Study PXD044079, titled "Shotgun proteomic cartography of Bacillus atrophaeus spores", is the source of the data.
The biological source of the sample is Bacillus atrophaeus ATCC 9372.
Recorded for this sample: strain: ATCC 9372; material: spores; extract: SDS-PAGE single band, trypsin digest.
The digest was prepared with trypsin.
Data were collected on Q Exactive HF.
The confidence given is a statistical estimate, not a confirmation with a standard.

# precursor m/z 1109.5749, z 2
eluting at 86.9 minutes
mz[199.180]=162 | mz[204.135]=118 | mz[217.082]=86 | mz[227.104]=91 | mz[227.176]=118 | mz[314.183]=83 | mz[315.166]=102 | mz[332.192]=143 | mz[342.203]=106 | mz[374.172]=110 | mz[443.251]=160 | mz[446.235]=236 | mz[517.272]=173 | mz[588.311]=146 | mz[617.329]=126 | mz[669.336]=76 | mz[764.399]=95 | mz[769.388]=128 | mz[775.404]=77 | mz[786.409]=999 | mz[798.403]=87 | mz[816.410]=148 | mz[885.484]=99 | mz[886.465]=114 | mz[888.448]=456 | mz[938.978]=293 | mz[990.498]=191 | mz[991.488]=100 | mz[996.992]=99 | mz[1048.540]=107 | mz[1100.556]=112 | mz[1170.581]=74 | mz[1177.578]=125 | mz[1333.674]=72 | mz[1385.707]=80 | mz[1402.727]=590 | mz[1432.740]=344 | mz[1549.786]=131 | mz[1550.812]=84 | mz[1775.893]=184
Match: LIDTPEFPKEYVPTAANQGK
ID confidence: secure, 99%
Molecular formula: C101H156N24O32
Matched intensity: 89%
Source protein: Oxidoreductase (BATR1942_16265, A0ABM5M227)
Position in protein: 115-134
Observed mass: 2217.135 Da
Peak identities: {"204.135": "y2", "332.192": "y3", "446.235": "y4", "517.272": "y5", "588.311": "y6", "786.409": "y8", "885.484": "y9", "1048.540": "y10", "1177.578": "y11", "1402.727": "y13", "1549.786": "y14", "775.404": "y14(2+)", "1775.893": "y16", "888.448": "y16(2+)", "938.978": "y17(2+)", "227.176": "b2", "342.203": "b3", "443.251": "b4", "669.336": "b6", "816.410": "b7", "1333.674": "b11", "1432.740": "b12", "314.183": "y3-H2O", "315.166": "y3-NH3", "769.388": "y8-NH3", "1385.707": "y13-NH3", "798.403": "b7-H2O", "199.180": "a2", "1100.556": "precursor-H2O(2+)", "217.082": "int DT", "227.104": "int PE", "374.172": "int PEF", "617.329": "int PKEYV"}